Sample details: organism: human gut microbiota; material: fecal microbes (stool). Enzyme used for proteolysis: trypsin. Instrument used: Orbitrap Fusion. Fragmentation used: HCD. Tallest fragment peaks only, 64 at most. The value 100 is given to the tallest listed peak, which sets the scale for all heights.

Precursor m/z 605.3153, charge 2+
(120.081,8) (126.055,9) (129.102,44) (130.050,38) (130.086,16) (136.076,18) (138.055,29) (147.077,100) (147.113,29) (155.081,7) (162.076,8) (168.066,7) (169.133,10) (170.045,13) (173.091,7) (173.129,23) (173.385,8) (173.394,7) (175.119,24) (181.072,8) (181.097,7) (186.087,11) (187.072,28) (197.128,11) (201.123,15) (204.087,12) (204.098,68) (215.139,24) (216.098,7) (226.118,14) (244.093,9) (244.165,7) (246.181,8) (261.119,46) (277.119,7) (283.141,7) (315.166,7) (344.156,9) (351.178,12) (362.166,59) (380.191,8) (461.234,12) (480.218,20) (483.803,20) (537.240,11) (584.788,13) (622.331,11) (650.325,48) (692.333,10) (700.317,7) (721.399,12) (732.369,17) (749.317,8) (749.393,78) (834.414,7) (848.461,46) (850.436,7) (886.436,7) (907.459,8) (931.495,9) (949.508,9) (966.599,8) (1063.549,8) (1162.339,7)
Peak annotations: {"y1 +Q": 147.077, "y2 +G": 204.098, "y3 +G": 261.119, "y4 +T": 362.166, "y5 +V": 461.234, "b3 +VNH": 351.178, "b4 +E": 480.218, "b5 +G": 537.240, "b6 +L": 650.325, "b7 +V": 749.393, "b8 +V": 848.461, "b9 +T": 949.508, "b11 +GG": 1063.549, "y1-NH3": 130.050, "y2-H2O": 186.087, "y2-NH3": 187.072, "y3-NH3": 244.093, "y4-H2O": 344.156, "b7-NH3": 732.369, "b9-H2O": 931.495, "a6": 622.331, "a7": 721.399, "VT-CO internal": 173.129, "VT internal": 201.123, "TGG internal": 216.098, "VTGG internal": 315.166}
Shortlist: {"VNHEGLVVTGGQ": "99%"}
Formula: C51H84N16O18
Cleavages seen: 9 of 11
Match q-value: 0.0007
Specificity: one end was not made by the enzyme
Order not shown by the fragments: V1-H3